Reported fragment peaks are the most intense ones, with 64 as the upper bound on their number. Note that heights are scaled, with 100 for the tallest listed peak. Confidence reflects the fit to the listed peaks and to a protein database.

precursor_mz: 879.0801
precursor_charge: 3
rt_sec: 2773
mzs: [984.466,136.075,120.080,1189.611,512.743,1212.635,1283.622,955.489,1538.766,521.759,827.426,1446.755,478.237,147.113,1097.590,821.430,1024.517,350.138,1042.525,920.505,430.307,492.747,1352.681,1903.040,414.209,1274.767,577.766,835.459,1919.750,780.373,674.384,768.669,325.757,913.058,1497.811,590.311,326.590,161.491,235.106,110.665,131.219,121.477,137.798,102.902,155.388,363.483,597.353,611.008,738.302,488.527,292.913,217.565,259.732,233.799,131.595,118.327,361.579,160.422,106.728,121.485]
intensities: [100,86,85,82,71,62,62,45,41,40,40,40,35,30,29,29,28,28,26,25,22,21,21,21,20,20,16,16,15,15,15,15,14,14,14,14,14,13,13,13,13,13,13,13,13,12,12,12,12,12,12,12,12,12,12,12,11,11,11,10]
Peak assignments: immonium F 120.080, immonium Y 136.075, y1 147.113, YAD internal 350.138, b8^2 414.209, y4 430.307, b9^2 478.237, y8^2 492.747, b10-H2O^2 512.743, b10^2 521.759, b6 597.353, y6 674.384, y7 821.430, y8 984.466, y11 1283.622
Top candidate: GGRIVNDDQSFYADIYM(ox)EDGLIK (prob. 0.90)
Elemental formula: C115H175N29O40S
Precursor error: -3.3 ppm
Explained intensity: 42%
Bonds covered: 10 of 22
Protein's organism: Homo sapiens
Neutral mass: 2634.218 Da

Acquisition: This sample is of Homo sapiens origin. The peptides come from proteins digested with trypsin. Tandem mass spectra were obtained by HCD.